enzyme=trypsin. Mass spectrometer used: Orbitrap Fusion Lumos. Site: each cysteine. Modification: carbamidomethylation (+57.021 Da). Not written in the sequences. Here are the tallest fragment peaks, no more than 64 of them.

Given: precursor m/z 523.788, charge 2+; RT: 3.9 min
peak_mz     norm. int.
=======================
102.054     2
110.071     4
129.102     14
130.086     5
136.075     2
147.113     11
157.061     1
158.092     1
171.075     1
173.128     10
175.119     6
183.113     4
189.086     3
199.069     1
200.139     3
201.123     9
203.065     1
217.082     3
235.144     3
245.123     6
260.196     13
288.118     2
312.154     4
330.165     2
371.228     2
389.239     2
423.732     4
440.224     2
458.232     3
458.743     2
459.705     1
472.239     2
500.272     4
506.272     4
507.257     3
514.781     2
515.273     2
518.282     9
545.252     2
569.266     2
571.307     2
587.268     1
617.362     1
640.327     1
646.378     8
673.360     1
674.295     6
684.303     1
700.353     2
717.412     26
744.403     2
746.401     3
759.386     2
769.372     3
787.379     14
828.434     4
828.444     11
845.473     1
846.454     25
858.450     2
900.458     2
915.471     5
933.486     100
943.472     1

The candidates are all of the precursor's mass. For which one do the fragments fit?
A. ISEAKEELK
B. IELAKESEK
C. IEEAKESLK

A - ISEAKEELK. Matches (b and y ions) = 13 for A, 3 for B and 7 for C.

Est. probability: 0.99
Labelled peaks: 102.054 (imm. E); 129.102 (y1-H2O+); 130.086 (y1-NH3+); 147.113 (y1+); 173.128 (a2+); 183.113 (b2-H2O+); 189.086 (internal SE-CO); 199.069 (internal SE-H2O); 200.139 (internal AK); 201.123 (b2+); 217.082 (internal SE); 260.196 (y2+); 288.118 (internal SEA); 312.154 (b3-H2O+); 330.165 (b3+); 371.228 (y3-H2O+); 389.239 (y3+); 423.732 (y7++); 500.272 (y4-H2O+); 514.781 (parent-H2O++); 515.273 (parent-NH3++); 518.282 (y4+); 640.327 (b6-H2O+); 646.378 (y5+); 717.412 (y6+); 759.386 (a7+); 769.372 (b7-H2O+); 787.379 (b7+); 828.444 (y7-H2O+); 846.454 (y7+); 900.458 (b8+); 915.471 (y8-H2O+); 933.486 (y8+)